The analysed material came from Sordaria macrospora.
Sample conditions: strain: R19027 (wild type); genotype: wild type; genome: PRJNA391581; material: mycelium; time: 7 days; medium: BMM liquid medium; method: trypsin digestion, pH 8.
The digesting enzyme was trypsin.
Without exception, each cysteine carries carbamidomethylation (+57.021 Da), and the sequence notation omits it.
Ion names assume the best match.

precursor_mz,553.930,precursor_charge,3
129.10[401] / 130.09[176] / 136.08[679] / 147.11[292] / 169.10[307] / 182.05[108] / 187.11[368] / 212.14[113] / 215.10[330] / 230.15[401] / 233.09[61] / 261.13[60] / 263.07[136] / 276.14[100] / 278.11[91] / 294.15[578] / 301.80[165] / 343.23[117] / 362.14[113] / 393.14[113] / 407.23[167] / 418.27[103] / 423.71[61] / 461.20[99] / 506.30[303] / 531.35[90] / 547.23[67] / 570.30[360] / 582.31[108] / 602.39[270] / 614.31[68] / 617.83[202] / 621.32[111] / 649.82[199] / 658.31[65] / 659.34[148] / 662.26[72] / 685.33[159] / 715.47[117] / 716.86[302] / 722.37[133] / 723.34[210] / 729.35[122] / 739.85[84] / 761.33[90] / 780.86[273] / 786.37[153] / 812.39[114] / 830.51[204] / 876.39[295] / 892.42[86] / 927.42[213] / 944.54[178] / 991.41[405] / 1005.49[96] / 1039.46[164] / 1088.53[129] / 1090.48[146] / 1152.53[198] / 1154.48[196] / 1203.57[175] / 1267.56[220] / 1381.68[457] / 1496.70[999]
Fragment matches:
- y1, 147.11
- y2, 294.15
- y3, 407.23
- y4, 570.30
- y5, 685.33
- y6, 786.37
- y10++, 614.31
- y11++, 649.82
- y12++, 723.34
- y13++, 780.86
- b2, 215.10
- b3, 362.14
- b10, 1090.48
- y1-H2O, 129.10
- y1-NH3, 130.09
- y2-CH4SO, 230.15
- y2-H2O, 276.14
- y3-CH4SO, 343.23
- y4-CH4SO, 506.30
- y5-CH4SO, 621.32
- y6-CH4SO, 722.37
- y10-CH4SO++, 582.31
- y11-CH4SO++, 617.83
- y12-CH4SO, 1381.68
- y13-CH4SO, 1496.70
- a2, 187.11
- Imm-Y, 136.08
Proposed sequence: VDM[+15.9949]AGRDLTDYLM[+15.9949]K
Estimated confidence: firm, 99%
Calculated monoisotopic mass: 1658.7644 Da; Cleavages seen: 10 of 13; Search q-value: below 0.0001; Order not shown by the fragments: G5-L8